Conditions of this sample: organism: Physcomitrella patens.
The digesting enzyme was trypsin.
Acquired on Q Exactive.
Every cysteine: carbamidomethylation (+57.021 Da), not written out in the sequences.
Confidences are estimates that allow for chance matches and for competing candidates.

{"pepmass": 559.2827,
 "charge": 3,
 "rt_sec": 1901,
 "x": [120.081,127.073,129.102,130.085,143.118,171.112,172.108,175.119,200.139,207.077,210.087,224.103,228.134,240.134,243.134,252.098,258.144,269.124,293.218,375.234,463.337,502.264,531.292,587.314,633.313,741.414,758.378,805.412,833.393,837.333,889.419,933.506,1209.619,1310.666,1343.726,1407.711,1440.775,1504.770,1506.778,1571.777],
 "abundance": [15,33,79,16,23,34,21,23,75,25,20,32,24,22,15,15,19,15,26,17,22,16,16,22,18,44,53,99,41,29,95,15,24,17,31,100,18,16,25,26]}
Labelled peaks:
y7: 805.412
y8 +K: 933.506
y10 +FE: 1209.619
y11 +T: 1310.666
y12 +P: 1407.711
y13 +P: 1504.770
y13 3+: 502.264
b3 +NGP: 269.124
y1-H2O: 129.102
y1-NH3: 130.085
y2-H2O: 258.144
y7-CH4SO: 741.414
y12-CH4SO: 1343.726
y13-CH4SO: 1440.775
b3-NH3: 252.098
Imm-F: 120.081
Rank 1: NGPPTFEKPAM(ox)TIEK
Reliability: good, 90%
PTMs: oxidation on M11 | Elemental formula: C74H118N18O24S | Theoretical neutral mass: 1674.8287 Da | Error: -1.5 ppm | Matched intensity: 42% | Observed mass: 1674.826 Da | Order taken from the database: N1-G2, F6-E7, P9-K15
Further peaks fit a co-eluting peptide: NIMGNPDLSR [z=2] - y1 175.119, b2 228.134, y3 375.234, y5 587.314, y7 758.378, y8 889.419